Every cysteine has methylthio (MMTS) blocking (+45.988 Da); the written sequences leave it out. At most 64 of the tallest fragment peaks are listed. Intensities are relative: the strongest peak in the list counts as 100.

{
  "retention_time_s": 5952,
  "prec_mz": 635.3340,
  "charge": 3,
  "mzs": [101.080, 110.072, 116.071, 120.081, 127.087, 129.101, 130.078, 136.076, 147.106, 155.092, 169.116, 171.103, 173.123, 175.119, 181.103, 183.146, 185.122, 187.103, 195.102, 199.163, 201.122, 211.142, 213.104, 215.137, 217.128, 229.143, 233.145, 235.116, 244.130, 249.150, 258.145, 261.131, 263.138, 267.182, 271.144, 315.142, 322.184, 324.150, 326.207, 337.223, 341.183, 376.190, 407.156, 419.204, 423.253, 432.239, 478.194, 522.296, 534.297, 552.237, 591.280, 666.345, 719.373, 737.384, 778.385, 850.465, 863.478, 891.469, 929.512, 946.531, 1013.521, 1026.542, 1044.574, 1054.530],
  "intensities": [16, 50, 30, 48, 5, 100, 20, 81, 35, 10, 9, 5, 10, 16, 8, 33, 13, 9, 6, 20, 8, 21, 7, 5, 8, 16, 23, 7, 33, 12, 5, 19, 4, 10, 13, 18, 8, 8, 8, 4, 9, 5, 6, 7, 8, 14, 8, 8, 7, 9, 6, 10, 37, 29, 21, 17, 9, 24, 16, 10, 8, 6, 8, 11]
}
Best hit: LIGEHGNGLYLADQYIK
Estimated probability: 0.90
Chemical formula: C87H134N22O26; Calculated mass: 1902.9840 Da; Precursor mass error: -2.0 ppm; Share of listed intensity explained: 41%; Bond coverage: 6 of 16; Taxon: Campylobacter jejuni; Measured neutral mass: 1902.980 Da
Fragment assignments: 110.07 imm(H); 129.10 y1-H2O; 136.08 imm(Y); 407.16 DQY internal; 423.25 y3; 478.19 ADQY internal; 534.30 y4-NH3; 666.35 y5; 719.37 y6-H2O; 737.38 y6; 778.39 b8; 850.47 y7; 863.48 a9; 891.47 b9; 1013.52 y8; 1026.54 a10; 1054.53 b10

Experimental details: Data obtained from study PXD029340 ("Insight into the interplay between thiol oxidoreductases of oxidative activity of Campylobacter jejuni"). Sample species: Campylobacter jejuni subsp. jejuni 81116. Recorded for this sample: strain: 81116; genome: CP000814; material: cells; extract: periplasmic proteins (osmotic shock, TCA precipitation); medium: BHI with 5% fetal bovine serum; time: 16-18 h; setting: microaerobic, 37 °C. The peptides come from proteins digested with trypsin. Run on Q Exactive.